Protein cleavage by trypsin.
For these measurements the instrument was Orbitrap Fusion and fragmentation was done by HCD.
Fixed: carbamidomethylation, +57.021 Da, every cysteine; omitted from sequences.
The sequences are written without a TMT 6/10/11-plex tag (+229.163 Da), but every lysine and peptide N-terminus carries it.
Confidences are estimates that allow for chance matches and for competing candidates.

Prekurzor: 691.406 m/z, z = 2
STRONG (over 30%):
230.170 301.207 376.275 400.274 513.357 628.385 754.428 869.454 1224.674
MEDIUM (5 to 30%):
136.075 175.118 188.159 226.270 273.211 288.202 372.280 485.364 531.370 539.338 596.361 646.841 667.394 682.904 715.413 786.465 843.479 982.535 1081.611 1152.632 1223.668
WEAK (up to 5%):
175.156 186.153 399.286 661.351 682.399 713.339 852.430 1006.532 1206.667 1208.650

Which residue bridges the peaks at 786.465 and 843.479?
The spacing comes out at 57.014. That corresponds to glycine (G), residue mass 57.021.

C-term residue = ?
The residue is lysine (K).

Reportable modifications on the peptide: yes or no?
Yes, the peptide has deamidation on N4.

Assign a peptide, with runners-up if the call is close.
AVIN(deam)SAGYK (near certain, 99%)

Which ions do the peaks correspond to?
376.275: y1, 539.338: y2, 596.361: y3, 667.394: y4, 754.428: y5, 869.454: y6, 982.535: y7, 1081.611: y8, 301.207: b1, 400.274: b2, 513.357: b3, 628.385: b4, 715.413: b5, 786.465: b6, 843.479: b7, 1006.532: b8, 852.430: y6-NH3, 273.211: a1, 372.280: a2, 485.364: a3, 682.399: p-H2O++, 136.075: Imm-Y, 230.170: tag ion, 682.904: p-H2O++ 13C